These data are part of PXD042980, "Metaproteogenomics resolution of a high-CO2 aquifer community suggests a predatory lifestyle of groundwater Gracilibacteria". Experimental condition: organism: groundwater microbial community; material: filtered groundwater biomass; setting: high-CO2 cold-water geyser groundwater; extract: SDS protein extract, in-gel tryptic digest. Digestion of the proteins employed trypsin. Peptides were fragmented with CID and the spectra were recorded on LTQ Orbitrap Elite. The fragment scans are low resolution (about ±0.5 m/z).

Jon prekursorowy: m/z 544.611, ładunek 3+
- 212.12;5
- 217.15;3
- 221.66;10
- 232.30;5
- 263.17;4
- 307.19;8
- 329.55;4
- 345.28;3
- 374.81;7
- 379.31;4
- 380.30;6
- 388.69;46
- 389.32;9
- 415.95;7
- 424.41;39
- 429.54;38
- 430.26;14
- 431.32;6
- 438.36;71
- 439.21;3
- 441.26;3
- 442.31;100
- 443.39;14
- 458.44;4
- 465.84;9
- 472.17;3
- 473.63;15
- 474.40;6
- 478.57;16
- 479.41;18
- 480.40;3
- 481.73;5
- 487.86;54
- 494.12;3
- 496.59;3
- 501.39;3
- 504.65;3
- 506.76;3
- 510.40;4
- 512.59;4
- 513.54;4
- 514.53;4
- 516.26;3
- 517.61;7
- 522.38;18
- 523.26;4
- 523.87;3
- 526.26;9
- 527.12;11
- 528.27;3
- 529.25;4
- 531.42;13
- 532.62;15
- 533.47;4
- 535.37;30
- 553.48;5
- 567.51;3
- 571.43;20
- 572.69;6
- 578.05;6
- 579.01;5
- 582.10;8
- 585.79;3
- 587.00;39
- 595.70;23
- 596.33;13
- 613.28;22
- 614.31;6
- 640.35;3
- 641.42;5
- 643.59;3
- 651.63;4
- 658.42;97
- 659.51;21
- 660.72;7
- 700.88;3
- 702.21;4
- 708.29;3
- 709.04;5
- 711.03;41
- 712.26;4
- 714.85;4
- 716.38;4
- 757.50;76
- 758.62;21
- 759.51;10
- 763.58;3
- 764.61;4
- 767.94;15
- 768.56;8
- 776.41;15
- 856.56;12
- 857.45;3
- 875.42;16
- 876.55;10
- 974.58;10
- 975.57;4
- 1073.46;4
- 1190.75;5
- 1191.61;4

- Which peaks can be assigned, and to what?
  232.30 = y2, 345.28 = y3, 442.31 = y4, 221.66 = y4²⁺, 571.43 = y5, 658.42 = y6, 757.50 = y7, 379.31 = y7²⁺, 856.56 = y8, 510.40 = y9²⁺, 711.03 = y12²⁺, 767.94 = y13²⁺, 212.12 = b2, 613.28 = b5, 307.19 = b5²⁺, 776.41 = b6, 388.69 = b6²⁺, 875.42 = b7, 438.36 = b7²⁺, 974.58 = b8, 487.86 = b8²⁺, 531.42 = b9²⁺, 1190.75 = b10, 595.70 = b10²⁺, 700.88 = b12²⁺, 424.41 = y4-H2O, 641.42 = y6-NH3, 522.38 = b9-H2O²⁺, 587.00 = b10-H2O²⁺, 443.39 = y4+i, 614.31 = b5+i, 659.51 = y6+i, 758.62 = y7+i, 876.55 = b7+i, 975.57 = b8+i, 1191.61 = b10+i

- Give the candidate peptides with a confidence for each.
  PNTYHYVVSEPLGR (0.99)

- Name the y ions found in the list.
  y2, y3, y4, y5, y6, y7, y8, y9, y12 and y13.

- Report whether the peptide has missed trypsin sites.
  None present.

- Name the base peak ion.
  m/z 442.31 is identified as y4, representing the last 4 residues (PLGR), charge 1+.